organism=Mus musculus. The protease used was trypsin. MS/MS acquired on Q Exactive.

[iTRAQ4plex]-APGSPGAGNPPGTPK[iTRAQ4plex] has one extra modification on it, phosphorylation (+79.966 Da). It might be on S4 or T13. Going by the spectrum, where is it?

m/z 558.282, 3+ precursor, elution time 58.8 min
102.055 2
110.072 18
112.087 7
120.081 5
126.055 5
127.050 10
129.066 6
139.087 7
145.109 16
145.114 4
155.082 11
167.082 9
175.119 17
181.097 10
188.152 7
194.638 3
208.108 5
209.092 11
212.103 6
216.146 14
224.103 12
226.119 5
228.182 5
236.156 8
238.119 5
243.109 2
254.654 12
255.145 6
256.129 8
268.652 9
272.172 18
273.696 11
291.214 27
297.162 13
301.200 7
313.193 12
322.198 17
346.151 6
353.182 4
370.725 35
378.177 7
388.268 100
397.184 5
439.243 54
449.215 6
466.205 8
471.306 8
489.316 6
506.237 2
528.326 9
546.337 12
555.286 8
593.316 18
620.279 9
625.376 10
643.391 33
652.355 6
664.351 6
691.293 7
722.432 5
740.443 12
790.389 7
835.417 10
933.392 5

y5++ at 322.198, y6++ at 370.725 and y5 at 643.391 will fit S4 but will not fit T13. The modified site is S4, giving [iTRAQ4plex]-APGS[Phospho]PGAGNPPGTPK[iTRAQ4plex].

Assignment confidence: 99%
What each peak is: 291.21 -> y1 | 388.27 -> y2 | 194.64 -> y2++ | 489.32 -> y3 | 546.34 -> y4 | 643.39 -> y5 | 322.20 -> y5++ | 740.44 -> y6 | 370.73 -> y6++ | 216.15 -> b1 | 691.29 -> b6 | 933.39 -> b9 | 471.31 -> y3-H2O | 236.16 -> y3-H2O++ | 528.33 -> y4-H2O | 625.38 -> y5-H2O | 722.43 -> y6-H2O | 439.24 -> b4-H3PO4 | 593.32 -> b6-H3PO4 | 664.35 -> b7-H3PO4 | 835.42 -> b9-H3PO4 | 188.15 -> a1 | 129.07 -> GA internal | 155.08 -> PG internal | 212.10 -> NP internal | 226.12 -> PGA internal | 238.12 -> PGT-H2O internal | 243.11 -> AGN internal | 256.13 -> PGT internal | 353.18 -> PPGT internal | 397.18 -> PGAGN internal | 145.11 -> whole tag